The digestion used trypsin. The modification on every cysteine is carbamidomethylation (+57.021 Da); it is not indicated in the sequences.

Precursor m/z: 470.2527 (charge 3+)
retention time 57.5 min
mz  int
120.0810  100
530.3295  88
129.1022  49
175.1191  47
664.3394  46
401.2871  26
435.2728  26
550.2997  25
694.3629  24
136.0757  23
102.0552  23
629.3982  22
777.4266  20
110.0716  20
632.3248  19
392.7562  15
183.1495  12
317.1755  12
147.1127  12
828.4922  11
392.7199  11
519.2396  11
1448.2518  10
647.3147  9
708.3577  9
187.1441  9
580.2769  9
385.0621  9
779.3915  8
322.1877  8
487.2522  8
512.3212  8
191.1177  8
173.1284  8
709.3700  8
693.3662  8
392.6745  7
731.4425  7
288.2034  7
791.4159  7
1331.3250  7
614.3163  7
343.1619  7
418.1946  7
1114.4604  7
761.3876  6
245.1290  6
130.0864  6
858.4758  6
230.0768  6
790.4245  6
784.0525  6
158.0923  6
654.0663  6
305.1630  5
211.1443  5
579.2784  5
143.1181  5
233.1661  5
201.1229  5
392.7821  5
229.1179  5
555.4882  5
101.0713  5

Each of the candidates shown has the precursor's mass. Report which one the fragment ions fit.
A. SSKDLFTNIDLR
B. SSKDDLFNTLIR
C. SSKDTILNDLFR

SSKDTILNDLFR, choice C.

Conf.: very strong, 99%
Identified fragments:
120.0810	imm F
175.1191	y1
664.3394	y5
435.2728	y3
550.2997	y4
777.4266	y6
632.3248	b6
519.2396	b5
647.3147	y5-NH3
322.1877	y2
614.3163	b6-H2O
343.1619	internal-LND
418.1946	b4
158.0923	y1-NH3
305.1630	y2-NH3